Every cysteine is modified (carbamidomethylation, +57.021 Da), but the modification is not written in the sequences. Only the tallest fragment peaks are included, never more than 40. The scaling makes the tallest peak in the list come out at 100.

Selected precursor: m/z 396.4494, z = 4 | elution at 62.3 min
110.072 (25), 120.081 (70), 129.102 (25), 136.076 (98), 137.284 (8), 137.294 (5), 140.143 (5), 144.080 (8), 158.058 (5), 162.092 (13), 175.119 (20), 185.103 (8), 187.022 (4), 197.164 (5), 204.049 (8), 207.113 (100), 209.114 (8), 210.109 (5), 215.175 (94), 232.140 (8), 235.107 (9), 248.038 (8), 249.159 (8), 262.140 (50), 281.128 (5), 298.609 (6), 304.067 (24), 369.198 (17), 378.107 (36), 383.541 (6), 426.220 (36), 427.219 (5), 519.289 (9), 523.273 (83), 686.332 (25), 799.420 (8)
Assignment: SFSGYK(gg)IYPGHGR (0.99)
Monoisotopic mass: 1581.7688 Da | Error: -0.2 ppm | Matched intensity: 66% | From protein: Large ribosomal subunit protein eL24 (RPL24, P83731) | Location: 7-19 | Measured neutral mass: 1581.768 Da | Cleavage: one end was not made by the enzyme | Order taken from the database: S1-F2, S3-K6
Peaks accounted for:
110.072 25 H immonium
120.081 70 F immonium
129.102 25 unassigned
136.076 98 Y immonium
137.284 8 unassigned
137.294 5 unassigned
140.143 5 unassigned
144.080 8 unassigned
158.058 5 unassigned
162.092 13 unassigned
175.119 20 y1
185.103 8 y3++
187.022 4 unassigned
197.164 5 unassigned
204.049 8 unassigned
207.113 100 a2
209.114 8 unassigned
210.109 5 unassigned
215.175 94 unassigned
232.140 8 y2
235.107 9 b2
248.038 8 unassigned
249.159 8 unassigned
262.140 50 y5++
281.128 5 unassigned
298.609 6 unassigned
304.067 24 unassigned
369.198 17 y3
378.107 36 unassigned
383.541 6 unassigned
426.220 36 y4
427.219 5 unassigned
519.289 9 YK(gg)I internal
523.273 83 y5
686.332 25 y6
799.420 8 y7

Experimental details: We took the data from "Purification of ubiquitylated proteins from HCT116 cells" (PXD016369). The sample was taken from Homo sapiens. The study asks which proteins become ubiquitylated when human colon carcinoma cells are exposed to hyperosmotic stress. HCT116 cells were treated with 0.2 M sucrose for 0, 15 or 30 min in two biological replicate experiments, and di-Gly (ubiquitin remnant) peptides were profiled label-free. The peptides result from digestion with trypsin. Recorded on Q Exactive.